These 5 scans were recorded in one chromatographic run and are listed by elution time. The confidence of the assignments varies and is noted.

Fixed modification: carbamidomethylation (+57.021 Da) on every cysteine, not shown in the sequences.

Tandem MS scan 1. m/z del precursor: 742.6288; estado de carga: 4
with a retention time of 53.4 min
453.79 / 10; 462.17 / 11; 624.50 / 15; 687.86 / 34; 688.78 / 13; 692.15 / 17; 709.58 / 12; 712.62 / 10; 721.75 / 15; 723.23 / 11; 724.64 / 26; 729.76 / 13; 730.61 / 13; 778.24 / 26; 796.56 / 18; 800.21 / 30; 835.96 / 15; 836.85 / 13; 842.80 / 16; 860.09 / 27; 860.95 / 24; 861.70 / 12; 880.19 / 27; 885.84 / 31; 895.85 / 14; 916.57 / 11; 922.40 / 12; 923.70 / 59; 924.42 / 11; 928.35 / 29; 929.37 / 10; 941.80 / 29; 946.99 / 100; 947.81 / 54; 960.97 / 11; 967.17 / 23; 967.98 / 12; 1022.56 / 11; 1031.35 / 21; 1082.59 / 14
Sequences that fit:
1) KALQEAHQQ(deam)TLDDLQAEEDKVNTLTK [very weak, 35%]
2) KALQEAHQQTLDDLQ(deam)AEEDKVNTLTK [very weak, 30%]
3) KALQEAHQQTLDDLQAEEDKVN(deam)TLTK [very weak, 10%]
4) KALQEAHQ(deam)QTLDDLQAEEDKVNTLTK [very weak, 10%]
Same sequence; the site is what is uncertain.
Measured neutral mass: 2966.486 Da
Assignments, taking the likeliest candidate: 453.79: b8++, 462.17: y4, 778.24: b7, 800.21: y21+++, 860.09: y15++, 885.84: y23+++, 916.57: y16++, 923.70: y24+++, 960.97: b17++, 967.17: y17++

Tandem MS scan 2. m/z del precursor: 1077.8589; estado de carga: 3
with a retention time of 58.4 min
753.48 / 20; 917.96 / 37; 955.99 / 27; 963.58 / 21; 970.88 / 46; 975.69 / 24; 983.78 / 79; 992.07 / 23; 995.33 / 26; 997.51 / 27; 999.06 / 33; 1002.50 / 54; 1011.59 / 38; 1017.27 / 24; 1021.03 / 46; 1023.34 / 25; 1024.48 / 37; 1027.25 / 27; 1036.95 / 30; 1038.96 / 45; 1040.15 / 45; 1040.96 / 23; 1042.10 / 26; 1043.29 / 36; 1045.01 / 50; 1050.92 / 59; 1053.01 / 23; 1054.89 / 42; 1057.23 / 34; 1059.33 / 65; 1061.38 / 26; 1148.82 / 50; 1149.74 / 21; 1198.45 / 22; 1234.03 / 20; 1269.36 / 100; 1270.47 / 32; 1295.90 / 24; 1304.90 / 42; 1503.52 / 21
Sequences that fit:
1) LLGPQNAAAVFQAQNSDVQDSPQHNPEQAR as its M+1 isotope [very weak, 20%]
2) LLGPQNAAAVFQAQN(deam)SDVQDSPQHNPEQAR [very weak, 10%]
3) LLGPQNAAAVFQAQ(deam)NSDVQDSPQHNPEQAR [very weak, 10%]
Measured neutral mass: 3230.555 Da (M+1 peak)
Assignments, taking the likeliest candidate: 753.48: y13++ or b15-H2O++, 975.69: y17++, 1040.15: y29+++, 1148.82: y20++, 1198.45: y21++, 1234.03: y22++, 1269.36: y23++, 1304.90: y24++

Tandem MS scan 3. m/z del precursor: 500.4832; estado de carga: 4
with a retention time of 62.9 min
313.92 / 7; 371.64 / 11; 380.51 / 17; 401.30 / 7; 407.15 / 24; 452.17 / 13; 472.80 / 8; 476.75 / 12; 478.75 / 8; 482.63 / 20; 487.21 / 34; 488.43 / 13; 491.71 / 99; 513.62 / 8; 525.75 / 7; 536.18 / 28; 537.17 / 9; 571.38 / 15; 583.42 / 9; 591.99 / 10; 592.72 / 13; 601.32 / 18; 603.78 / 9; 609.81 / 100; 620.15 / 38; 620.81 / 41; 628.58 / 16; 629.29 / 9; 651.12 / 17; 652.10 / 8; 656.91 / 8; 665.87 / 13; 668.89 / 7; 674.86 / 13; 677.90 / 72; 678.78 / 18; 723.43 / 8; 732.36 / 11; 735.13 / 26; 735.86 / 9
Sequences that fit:
1) DGDKNN(deam)DGRIDFDEFLK [weak, 50%]
2) DGDKN(deam)NDGRIDFDEFLK [weak, 40%]
Same sequence; the site is what is uncertain.
Measured neutral mass: 1997.904 Da
Assignments, taking the likeliest candidate: 380.51: b7++, 407.15: y3, 487.21: b9++, 513.62: y8++, 536.18: y4, 537.17: y4 M+1, 591.99: y9++, 601.32: b11++, 609.81: y15+++, 620.81: y10++, 651.12: y5, 652.10: y5 M+1, 665.87: b12-H2O++, 668.89: y11-H2O++, 674.86: b12++, 677.90: y11++, 732.36: b13++, 735.13: y12++

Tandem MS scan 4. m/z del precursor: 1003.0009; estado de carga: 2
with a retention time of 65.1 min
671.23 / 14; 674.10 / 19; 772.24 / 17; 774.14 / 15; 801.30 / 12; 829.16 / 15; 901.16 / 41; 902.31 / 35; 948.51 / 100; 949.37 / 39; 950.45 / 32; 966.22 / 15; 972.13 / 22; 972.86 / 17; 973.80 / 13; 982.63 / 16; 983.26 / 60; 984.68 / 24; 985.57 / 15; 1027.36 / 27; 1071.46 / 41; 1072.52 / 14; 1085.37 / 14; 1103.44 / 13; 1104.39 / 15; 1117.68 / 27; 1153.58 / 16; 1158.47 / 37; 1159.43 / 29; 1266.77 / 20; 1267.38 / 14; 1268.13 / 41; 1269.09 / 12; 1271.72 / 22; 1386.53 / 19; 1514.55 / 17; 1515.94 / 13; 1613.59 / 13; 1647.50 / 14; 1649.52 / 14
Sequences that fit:
1) IFNN(deam)GADLSGITEENAPLK as its M+1 isotope [weak, 60%]
2) IFN(deam)NGADLSGITEENAPLK as its M+1 isotope [very weak, 10%]
Measured neutral mass: 2003.987 Da (M+1 peak)
Assignments, taking the likeliest candidate: 671.23: y6, 829.16: b8-NH3, 901.16: y8, 1071.46: y10, 1072.52: y10 M+1, 1085.37: b11-H2O, 1103.44: b11, 1158.47: y11, 1159.43: y11 M+1, 1271.72: y12, 1386.53: y13, 1514.55: y15, 1647.50: b16

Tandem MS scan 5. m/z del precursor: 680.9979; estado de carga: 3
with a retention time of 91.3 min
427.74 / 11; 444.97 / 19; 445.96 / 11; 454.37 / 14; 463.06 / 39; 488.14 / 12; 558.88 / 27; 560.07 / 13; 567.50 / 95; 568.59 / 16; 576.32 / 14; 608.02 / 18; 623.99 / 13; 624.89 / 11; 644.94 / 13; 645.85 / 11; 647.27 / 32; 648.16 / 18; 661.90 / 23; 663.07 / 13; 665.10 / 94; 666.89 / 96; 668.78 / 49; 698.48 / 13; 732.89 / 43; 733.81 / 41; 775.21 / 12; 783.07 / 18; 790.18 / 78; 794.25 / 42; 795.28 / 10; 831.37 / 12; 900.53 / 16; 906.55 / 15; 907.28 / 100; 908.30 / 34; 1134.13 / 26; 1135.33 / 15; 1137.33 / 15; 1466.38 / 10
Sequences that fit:
1) IEFEQFLPMMQAISNN(deam)K [weak, 45%]
2) IEFEQFLPMMQAISN(deam)NK [weak, 40%]
Same sequence; the site is what is uncertain.
Measured neutral mass: 2039.972 Da
Assignments, taking the likeliest candidate: 463.06: y4, 567.50: y10++, 576.32: y5, 647.27: y6, 648.16: y6 M+1, 732.89: b12++, 775.21: y7, 790.18: b13++, 794.25: b6, 795.28: b6 M+1, 906.55: y8, 907.28: b7, 908.30: b7 M+1

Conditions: The digesting enzyme was trypsin. Ion dissociation was performed by CID. Expect fragment mass errors of up to 0.5 m/z.